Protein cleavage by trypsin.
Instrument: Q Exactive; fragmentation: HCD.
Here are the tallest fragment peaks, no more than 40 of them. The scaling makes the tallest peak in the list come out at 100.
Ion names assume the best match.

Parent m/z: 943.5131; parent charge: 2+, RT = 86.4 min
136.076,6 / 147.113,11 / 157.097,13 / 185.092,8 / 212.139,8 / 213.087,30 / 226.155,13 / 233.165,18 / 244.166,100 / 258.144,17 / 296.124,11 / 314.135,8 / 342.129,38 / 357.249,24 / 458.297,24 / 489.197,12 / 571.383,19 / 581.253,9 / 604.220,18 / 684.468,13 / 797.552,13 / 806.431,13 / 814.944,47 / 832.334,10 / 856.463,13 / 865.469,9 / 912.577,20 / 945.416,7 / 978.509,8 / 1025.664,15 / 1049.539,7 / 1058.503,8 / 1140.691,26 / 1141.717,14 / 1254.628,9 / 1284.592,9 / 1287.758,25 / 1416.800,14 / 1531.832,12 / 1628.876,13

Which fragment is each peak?
147.113  y1
157.097  b2
185.092  internal PD-CO
213.087  internal PD
226.155  y2-H2O
244.166  y2
258.144  b3
296.124  internal TPD-H2O
314.135  internal TPD
342.129  internal PDE
357.249  y3
458.297  y4
489.197  internal PDEF
571.383  y5
581.253  b6-H2O
684.468  y6
797.552  y7
806.431  y14-NH3²⁺
814.944  y14²⁺
856.463  y15-H2O²⁺
865.469  y15²⁺
912.577  y8
1025.664  y9
1140.691  y10
1287.758  y11
1416.800  y12
1531.832  y13
1628.876  y14

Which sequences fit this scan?
VGTPDEFDLDLLLTLPK
Confidence: high, 99%

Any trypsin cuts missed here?
No, none.

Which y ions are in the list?
y1, y2, y3, y4, y5, y6, y7, y8, y9, y10, y11, y12, y13, y14 and y15.